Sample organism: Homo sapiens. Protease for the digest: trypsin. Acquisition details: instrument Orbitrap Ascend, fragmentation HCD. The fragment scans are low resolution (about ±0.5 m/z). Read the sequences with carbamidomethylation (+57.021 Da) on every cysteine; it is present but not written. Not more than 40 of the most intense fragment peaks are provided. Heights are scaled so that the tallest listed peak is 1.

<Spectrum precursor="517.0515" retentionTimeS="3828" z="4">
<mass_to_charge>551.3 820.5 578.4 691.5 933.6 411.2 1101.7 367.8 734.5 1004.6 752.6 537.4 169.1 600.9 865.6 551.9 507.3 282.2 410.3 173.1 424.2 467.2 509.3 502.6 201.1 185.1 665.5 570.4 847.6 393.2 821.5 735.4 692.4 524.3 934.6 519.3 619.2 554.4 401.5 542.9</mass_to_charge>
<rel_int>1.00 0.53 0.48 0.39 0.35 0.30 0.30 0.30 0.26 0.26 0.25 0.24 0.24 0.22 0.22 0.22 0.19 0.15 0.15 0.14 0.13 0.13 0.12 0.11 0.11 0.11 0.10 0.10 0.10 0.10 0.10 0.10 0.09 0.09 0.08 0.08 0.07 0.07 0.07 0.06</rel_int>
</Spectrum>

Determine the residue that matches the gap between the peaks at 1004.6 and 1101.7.
The match is proline (P): gap 97.1, residue mass 97.1.

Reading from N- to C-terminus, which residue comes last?
Arginine (R).

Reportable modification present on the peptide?
Yes. Mods: a heavy SILAC label on K1 and a heavy SILAC label on R19.

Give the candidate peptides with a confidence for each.
K[Label:13C(6)15N(2)]ISSIQSIVPALEIANAHR[Label:13C(6)15N(4)] (confidence 99%)

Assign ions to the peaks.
{"b3++": 169.1, "y1": 185.1, "y3": 393.2, "b4": 424.2, "y4": 507.3, "b5-H2O": 519.3, "b5": 537.4, "y10++": 551.3, "y5": 578.4, "y11++": 600.9, "b6": 665.5, "y6": 691.5, "y6 isotope": 692.4, "b7-H2O": 734.5, "b7": 752.6, "y7": 820.5, "b8-H2O": 847.6, "b8": 865.6, "y8": 933.6, "y8 isotope": 934.6, "y9": 1004.6, "y10": 1101.7}

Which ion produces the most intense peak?
The ion observed at m/z 551.3 is y10++. It represents the last 10 residues (PALEIANAHR), charge 2+.

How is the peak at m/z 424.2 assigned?
The m/z 424.2 peak is b4, meaning the first 4 residues (KISS), charge 1+.

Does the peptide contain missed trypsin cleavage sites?
Count: 0.

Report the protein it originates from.
60 kDa heat shock protein, mitochondrial (HSPD1, P10809), residues 250 to 268.